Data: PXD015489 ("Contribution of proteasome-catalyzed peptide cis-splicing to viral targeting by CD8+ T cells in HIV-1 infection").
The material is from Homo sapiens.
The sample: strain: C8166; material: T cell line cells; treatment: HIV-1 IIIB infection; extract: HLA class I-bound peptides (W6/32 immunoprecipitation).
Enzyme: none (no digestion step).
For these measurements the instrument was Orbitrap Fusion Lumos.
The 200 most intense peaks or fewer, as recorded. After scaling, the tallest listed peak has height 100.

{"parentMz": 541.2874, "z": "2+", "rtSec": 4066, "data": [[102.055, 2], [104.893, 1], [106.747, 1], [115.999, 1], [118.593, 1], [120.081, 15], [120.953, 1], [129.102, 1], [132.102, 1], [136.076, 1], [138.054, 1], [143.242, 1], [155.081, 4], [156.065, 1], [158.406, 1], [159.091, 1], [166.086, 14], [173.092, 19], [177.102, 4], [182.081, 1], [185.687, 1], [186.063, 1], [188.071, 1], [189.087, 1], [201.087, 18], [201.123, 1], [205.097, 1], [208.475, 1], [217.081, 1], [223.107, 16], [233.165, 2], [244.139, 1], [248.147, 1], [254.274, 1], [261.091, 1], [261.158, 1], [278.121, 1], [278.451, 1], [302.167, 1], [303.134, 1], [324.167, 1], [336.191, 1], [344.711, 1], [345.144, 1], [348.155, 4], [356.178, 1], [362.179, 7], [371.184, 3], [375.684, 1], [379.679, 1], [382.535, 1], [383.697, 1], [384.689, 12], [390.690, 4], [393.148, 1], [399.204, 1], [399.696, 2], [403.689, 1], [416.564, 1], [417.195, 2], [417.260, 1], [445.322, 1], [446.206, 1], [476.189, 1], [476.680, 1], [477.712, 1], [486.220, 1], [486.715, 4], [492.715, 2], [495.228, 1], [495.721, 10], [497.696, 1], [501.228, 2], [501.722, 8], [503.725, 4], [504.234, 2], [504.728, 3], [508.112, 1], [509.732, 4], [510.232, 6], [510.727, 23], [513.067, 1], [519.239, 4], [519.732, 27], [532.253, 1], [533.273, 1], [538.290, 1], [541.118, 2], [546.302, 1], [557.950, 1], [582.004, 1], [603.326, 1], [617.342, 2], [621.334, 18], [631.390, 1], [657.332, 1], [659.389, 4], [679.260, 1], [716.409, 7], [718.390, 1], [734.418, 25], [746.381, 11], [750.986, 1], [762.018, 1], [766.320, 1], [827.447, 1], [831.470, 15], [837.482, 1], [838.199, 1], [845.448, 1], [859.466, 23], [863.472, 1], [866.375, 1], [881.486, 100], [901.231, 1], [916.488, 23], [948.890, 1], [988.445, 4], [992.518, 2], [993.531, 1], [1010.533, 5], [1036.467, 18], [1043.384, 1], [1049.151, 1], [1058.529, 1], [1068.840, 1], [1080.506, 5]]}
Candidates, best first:
- AEFIRELGF	0.99
Share of listed intensity explained: 60%; Cleavages seen: 8 of 8; Measured neutral mass: 1080.560 Da; Stretches of unproven order: none
Ions assigned:
- 102.055: immonium E
- 120.081: immonium F
- 166.086: y1
- 173.092: a2
- 201.087: b2
- 205.097: y2-H2O
- 223.107: y2
- 233.165: FI-CO internal
- 261.158: FI internal
- 302.167: y5-H2O^2+
- 336.191: y3
- 348.155: b3
- 417.260: FIR internal
- 546.302: EFIR internal
- 603.326: y5-H2O
- 617.342: b5
- 621.334: y5
- 716.409: y6-H2O
- 718.390: a6
- 734.418: y6
- 746.381: b6
- 831.470: a7
- 859.466: b7
- 863.472: y7-H2O
- 881.486: y7
- 916.488: b8
- 992.518: y8-H2O
- 1010.533: y8